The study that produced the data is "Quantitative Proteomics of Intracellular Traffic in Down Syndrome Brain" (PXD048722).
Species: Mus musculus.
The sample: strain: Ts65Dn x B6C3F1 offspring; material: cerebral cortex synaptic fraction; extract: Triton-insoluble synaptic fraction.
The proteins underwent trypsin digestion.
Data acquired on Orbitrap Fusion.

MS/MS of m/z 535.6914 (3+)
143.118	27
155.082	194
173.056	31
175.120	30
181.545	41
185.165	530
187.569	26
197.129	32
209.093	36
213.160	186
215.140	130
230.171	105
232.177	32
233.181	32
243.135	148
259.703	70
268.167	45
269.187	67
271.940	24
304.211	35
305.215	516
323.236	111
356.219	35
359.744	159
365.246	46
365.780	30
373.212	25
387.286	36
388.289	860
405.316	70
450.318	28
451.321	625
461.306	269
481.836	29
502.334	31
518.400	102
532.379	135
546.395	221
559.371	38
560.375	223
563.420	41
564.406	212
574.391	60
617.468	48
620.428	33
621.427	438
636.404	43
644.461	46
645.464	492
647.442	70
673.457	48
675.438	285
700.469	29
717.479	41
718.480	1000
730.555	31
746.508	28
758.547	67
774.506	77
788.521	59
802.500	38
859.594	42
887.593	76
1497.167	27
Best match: LVK(tmtpro)LEPGLK(tmtpro)
Confidence in the match: 99%
Competing matches: none
Formula: C63[13C]14H135N13[15N]4O18
Matched intensity: 66%
Protein match: Hydroxyacylglutathione hydrolase, mitochondrial (Hagh, Q99KB8)
Order not shown by the fragments: L1-V2
Labelled peaks: 451.321 (y1), 564.406 (y2), 621.427 (y3), 718.480 (y4), 359.744 (y4++), 213.160 (b2), 645.464 (b3), 323.236 (b3++), 758.547 (b4), 887.593 (b5), 546.395 (y2-H2O), 700.469 (y4-H2O), 185.165 (a2), 617.468 (a3), 730.555 (a4), 859.594 (a5), 155.082 (int. PG), 215.140 (int. LE-CO), 243.135 (int. LE), 268.167 (int. PGL), 532.379 (int. VK(tmtpro)), 675.438 (int. K(tmtpro)LE), 774.506 (int. VK(tmtpro)LE), 305.215 (whole tag)